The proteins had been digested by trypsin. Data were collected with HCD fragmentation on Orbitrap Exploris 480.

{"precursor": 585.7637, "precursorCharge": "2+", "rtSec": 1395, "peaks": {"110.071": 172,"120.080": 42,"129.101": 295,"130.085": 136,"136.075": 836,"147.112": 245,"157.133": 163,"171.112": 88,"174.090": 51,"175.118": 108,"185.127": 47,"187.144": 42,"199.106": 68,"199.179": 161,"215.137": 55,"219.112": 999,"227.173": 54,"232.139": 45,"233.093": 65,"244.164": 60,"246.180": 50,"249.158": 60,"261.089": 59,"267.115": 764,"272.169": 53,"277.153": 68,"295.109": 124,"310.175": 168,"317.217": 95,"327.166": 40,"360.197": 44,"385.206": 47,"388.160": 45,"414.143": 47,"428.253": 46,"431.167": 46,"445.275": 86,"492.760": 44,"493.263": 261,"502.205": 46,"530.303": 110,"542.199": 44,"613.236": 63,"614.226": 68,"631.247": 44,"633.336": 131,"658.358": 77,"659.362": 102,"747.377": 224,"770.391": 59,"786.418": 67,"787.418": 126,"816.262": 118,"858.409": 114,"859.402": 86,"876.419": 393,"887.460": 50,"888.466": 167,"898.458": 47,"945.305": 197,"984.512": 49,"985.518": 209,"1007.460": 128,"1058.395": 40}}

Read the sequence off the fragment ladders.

A neutral mass of 1169.513 Da follows from the precursor at m/z 585.7637 with charge 2+.

y series, reading in from the C-terminus, initial value water plus a proton (19.018):
y1 147.112: +128.094 = K
y2 246.180: +99.068 = V
y3 317.217: +71.037 = A
y4 445.275: +128.058 = Q
y6 633.336: +188.061 = a mass that would fit G + M, or S + T
y7 747.377: +114.041 = N
y8 876.419: +129.042 = E
y9 1007.460: +131.041 = M
Beyond the last y ion, up to the whole peptide (MH+): 163.06 = Y

What the steps support is YMEN[188.061]QAVK; they leave the rest open.

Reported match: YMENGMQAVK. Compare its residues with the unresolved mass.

GM accounts for the 188.061 gap (calc. 188.062).
The peptide's calculated mass is 1169.521 Da.

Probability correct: 99%
Fragment annotation:
y1-H2O	129.101
y1-NH3	130.085
Y immonium	136.075
y1	147.112
int AV	171.112
int ME-CO	233.093
y2	246.180
int ME	261.089
a2	267.115
b2	295.109
y3	317.217
int GMQA	388.160
y4-NH3	428.253
int NGMQ	431.167
y4	445.275
y6	633.336
y7	747.377
y8-H2O	858.409
y8	876.419
y9	1007.460